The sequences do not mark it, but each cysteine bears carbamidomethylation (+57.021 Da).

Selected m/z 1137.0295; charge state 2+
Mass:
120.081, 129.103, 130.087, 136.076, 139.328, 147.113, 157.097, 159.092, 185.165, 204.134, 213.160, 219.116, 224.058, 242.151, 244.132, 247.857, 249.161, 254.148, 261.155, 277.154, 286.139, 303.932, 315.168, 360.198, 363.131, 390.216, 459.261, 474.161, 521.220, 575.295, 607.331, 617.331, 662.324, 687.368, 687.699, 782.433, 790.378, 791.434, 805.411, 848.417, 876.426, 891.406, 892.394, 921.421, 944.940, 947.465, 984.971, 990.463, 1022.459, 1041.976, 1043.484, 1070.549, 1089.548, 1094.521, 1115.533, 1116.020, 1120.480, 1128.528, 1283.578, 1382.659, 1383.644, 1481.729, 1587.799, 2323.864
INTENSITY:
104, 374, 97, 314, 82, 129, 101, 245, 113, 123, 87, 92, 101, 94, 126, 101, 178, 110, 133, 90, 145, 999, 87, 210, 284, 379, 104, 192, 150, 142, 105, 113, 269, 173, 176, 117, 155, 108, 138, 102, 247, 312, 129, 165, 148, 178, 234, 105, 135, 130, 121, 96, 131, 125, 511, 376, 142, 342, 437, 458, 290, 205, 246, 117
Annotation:
120.081  Imm-F
129.103  y1-H2O
130.087  y1-NH3
147.113  y1
159.092  Imm-W
204.134  y2
363.131  b3
390.216  y3
474.161  int DGWD
575.295  y5
662.324  y6
790.378  y7
805.411  y14++
891.406  b7
921.421  y8
947.465  y16-NH3++
990.463  b8
1022.459  y9
1041.976  y18++
1128.528  p-NH3++
1283.578  y11
1382.659  y12
1481.729  y13
Peptide: [+43.0058]-FDGWDKVVFNTMQSGQWGK
ID confidence: 0.85
Alternatives: none
Molecular formula: C103H145N27O30S
Monoisotopic mass: 2272.0371 Da
Mass error: +3.2 ppm
Intensity explained: 41%
Cleavages seen: 14 of 18
Measured neutral mass: 2272.044 Da
Order not fixed by the main ion series: D2-G3, W4-D5, F9-N10, G15-Q16

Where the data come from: Taxonomy: Mus musculus. Conditions of this sample: genotype: wild type; health: healthy. The digestion used trypsin. Data were collected with HCD fragmentation on Q Exactive HF-X.